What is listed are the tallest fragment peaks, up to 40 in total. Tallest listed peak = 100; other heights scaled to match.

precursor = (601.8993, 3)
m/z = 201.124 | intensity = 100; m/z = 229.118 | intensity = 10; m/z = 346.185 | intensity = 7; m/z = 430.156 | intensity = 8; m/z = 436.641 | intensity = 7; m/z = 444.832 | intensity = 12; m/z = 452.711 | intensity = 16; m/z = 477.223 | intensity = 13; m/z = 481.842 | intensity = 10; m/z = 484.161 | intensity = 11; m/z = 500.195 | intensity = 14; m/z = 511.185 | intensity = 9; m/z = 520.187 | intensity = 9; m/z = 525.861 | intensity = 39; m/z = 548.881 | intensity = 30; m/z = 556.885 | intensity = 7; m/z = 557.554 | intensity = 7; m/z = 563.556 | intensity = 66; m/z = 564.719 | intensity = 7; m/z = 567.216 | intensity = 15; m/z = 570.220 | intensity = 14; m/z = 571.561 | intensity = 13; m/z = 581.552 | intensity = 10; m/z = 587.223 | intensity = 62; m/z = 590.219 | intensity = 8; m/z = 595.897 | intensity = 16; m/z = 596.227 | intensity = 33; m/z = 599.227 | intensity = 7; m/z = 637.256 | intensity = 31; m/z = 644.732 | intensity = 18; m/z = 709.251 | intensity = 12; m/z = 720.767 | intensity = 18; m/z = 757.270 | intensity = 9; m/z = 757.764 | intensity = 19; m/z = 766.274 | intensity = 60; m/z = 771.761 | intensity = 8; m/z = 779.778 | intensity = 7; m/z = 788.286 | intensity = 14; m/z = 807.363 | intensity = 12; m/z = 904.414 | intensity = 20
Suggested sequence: DINEC[Carbamidomethyl]ETPGIC[Carbamidomethyl]MNGR with a calcium ion in place of two protons (+37.947 Da) (unlocalised) (prob. 0.40)
Assignments: 201.124 (a2); 563.556 (y14 3+); 525.861 (y13 3+); 596.227 (precursor-NH3 3+); 637.256 (y5); 904.414 (y8); 595.897 (precursor-H2O 3+); 452.711 (y8 2+); 788.286 (y13 2+); 477.223 (y4); 807.363 (y7); 229.118 (b2); 346.185 (y3); 779.778 (y13-NH3 2+)

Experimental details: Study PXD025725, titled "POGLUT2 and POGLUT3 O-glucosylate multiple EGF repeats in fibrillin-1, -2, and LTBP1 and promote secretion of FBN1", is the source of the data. Taxonomy: Homo sapiens. Recorded for this sample: strain: HEK293T; material: recombinant protein purified from conditioned medium; genotype: POGLUT2 and POGLUT3 double knockout; protein: FBN1 N-terminal fragment. Proteins were cut into peptides with trypsin. The measurements used Q Exactive as the mass spectrometer and HCD for fragmentation.